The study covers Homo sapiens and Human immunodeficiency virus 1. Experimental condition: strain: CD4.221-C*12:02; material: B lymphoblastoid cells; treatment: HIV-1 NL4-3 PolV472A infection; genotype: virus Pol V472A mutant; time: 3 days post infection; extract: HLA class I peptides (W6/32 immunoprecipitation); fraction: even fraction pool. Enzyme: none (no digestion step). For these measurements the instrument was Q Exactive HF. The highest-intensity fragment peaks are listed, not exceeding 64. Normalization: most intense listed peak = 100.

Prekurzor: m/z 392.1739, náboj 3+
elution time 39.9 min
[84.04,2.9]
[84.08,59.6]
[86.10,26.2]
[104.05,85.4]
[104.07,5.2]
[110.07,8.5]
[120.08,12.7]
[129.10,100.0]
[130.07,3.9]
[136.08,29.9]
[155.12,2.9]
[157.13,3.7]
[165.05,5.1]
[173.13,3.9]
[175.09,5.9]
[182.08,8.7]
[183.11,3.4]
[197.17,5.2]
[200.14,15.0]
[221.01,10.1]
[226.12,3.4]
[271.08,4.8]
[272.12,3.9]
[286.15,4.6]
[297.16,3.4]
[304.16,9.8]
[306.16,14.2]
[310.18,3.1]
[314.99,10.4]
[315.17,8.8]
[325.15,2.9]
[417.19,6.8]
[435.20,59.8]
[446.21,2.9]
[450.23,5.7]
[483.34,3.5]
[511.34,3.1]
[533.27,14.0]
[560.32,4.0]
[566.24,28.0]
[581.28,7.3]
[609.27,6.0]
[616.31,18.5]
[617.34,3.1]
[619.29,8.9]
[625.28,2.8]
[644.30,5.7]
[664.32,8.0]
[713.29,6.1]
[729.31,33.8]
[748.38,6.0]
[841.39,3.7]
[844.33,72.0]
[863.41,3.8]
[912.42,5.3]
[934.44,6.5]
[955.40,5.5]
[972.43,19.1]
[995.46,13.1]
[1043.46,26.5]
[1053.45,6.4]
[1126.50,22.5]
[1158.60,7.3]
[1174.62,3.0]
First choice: MAKDYMERM
Chance of being right: 99%
PTMs: none
Elemental formula: C48H79N13O15S3
Calculated mass: 1173.4981 Da
Intensity explained: 55%
Backbone bonds with an ion: 7 of 8
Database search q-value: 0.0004
Taxon: Homo sapiens
Precursor neutral mass: 1173.500 Da
Marked peaks: 306.16 (y2); 435.20 (y3); 566.24 (y4); 729.31 (y5); 844.33 (y6); 972.43 (y7); 1043.46 (y8); 446.21 (b4); 609.27 (b5); 417.19 (y3-18); 955.40 (y7-17); 175.09 (a2); 581.28 (a5); 200.14 (int AK); 286.15 (int ER); 315.17 (int AKD); 84.04 (imm(E-18)); 84.08 (imm(K-17)); 104.05 (imm(M)); 136.08 (imm(Y))
Likely also present: KIADMGHLKY, 3+, precursor 392.55. Ions: 182.08 (y1); 310.18 (y2); 560.32 (y4); 616.31 (b6); 617.34 (y5); 748.38 (y6); 863.41 (y7); 934.44 (y8)